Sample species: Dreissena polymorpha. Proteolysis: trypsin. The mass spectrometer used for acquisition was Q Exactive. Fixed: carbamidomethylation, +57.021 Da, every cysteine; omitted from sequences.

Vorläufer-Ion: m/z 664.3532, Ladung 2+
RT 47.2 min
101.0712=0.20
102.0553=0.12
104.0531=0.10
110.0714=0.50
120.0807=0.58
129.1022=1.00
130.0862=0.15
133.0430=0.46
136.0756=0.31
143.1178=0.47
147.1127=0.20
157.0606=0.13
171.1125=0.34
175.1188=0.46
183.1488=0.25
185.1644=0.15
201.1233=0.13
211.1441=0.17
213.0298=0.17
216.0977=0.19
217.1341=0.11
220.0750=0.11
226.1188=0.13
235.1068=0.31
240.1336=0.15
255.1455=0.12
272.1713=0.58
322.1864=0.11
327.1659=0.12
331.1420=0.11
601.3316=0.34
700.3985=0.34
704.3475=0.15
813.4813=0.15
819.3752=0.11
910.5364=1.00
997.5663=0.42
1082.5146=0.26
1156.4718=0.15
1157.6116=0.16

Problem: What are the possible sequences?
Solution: VACSPIVTVEPR
Confidence: near certain, 99%
Could also be: none close

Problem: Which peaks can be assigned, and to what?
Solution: 102.0553 -> imm. E; 133.0430 -> imm. C(cam); 143.1178 -> a2; 171.1125 -> b2; 175.1188 -> y1; 183.1488 -> int. PI-CO; 201.1233 -> int. VT; 211.1441 -> int. PI; 255.1455 -> y2-NH3; 272.1713 -> y2; 331.1420 -> b3; 601.3316 -> y5; 700.3985 -> y6; 813.4813 -> y7; 910.5364 -> y8; 997.5663 -> y9

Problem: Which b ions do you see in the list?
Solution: b2 and b3.

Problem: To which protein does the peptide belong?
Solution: Ankyrin (DPMN_032705, A0A9D4RI74), residues 230 to 241.

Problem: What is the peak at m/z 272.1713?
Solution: At m/z 272.1713: y2, corresponding to the last 2 residues (PR), charge 1+.